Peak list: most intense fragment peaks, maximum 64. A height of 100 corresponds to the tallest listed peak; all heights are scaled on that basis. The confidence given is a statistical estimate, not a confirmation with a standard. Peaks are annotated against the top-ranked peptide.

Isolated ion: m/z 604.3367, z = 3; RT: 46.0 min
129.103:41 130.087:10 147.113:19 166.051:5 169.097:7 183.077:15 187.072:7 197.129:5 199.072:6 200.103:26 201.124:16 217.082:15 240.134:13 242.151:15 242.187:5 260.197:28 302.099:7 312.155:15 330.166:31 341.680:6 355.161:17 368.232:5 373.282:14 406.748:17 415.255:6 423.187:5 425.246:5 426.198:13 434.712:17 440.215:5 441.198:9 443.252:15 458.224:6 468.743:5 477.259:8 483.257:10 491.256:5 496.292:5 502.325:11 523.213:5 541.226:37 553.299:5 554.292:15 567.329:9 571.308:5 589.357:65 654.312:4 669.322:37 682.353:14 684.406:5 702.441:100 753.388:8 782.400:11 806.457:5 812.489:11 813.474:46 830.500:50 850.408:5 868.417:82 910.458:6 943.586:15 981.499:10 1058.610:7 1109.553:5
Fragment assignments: y1-H2O = 129.103, y1-NH3 = 130.087, y1 = 147.113, internal-PA = 169.097, b2-NH3 = 183.077, internal-AD = 187.072, internal-SE-H2O = 199.072, b2 = 200.103, internal-LS = 201.124, internal-SE = 217.082, b5-NH3++ = 240.134, internal-LQ = 242.151, y2-H2O = 242.187, y2 = 260.197, internal-DAD = 302.099, internal-LSE-H2O = 312.155, internal-LSE = 330.166, b7++ = 341.680, internal-PAAD = 355.161, internal-KPAA = 368.232, y3 = 373.282, y7-H2O++ = 406.748, b9-NH3++ = 426.198, b9++ = 434.712, internal-LSEI = 443.252, internal-QLSE = 458.224, b10++ = 491.256, b5 = 496.292, y4 = 502.325, internal-PAADAD = 541.226, b6 = 567.329, y5 = 589.357, b7 = 682.353, y6 = 702.441, b8 = 753.388, y15++ = 806.457, y7-H2O = 812.489, y7-NH3 = 813.474, y7 = 830.500, b9-H2O = 850.408, b9 = 868.417, y8 = 943.586, b10 = 981.499, y9 = 1058.610, b11 = 1109.553
Peptide call: AQKPAADADLQLSEILK (prob. 99%)
Elemental formula: C79H135N21O27 | Calculated mass: 1809.9836 Da | Mass error: +2.6 ppm | Explained intensity: 85% | Bonds covered: 13 of 16 | Taxon: Homo sapiens | Residues the ladder does not order: A1-Q2, K3-A5

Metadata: Source organism: Homo sapiens. Acquired with HCD fragmentation.